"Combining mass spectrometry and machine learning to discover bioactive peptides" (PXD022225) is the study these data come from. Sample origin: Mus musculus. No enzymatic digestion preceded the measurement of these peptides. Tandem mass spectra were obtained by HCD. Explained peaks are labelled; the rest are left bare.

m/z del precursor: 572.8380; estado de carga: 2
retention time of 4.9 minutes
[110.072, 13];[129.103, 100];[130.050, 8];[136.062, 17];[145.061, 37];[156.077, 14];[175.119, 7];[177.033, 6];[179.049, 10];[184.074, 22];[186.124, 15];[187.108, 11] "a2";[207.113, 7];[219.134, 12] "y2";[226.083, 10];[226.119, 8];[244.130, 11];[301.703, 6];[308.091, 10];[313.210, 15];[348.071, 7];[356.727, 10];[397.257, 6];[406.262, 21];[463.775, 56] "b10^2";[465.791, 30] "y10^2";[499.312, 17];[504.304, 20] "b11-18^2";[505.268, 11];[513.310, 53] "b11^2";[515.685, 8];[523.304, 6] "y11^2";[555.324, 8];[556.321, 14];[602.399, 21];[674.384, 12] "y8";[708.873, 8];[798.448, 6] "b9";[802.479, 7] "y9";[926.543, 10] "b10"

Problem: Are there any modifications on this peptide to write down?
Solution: Modifications to report: none.

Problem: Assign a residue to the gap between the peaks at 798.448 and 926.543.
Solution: The distance between the peaks is 128.095, which fits the residue mass of lysine (K), 128.095.

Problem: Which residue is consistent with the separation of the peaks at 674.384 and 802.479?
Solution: They sit 128.095 apart, and that matches lysine (K) (residue mass 128.095).

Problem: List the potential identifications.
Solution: VDKKAAGAGKVT [confident]

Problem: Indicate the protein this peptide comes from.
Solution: Elongation factor 1-alpha 1 (Eef1a1, P10126), residues 441 to 452.

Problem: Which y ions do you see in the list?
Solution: y2, y8, y9, y10 and y11.

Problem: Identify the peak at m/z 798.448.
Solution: What appears at m/z 798.448 is b9, namely the first 9 residues (VDKKAAGAG), charge 1+.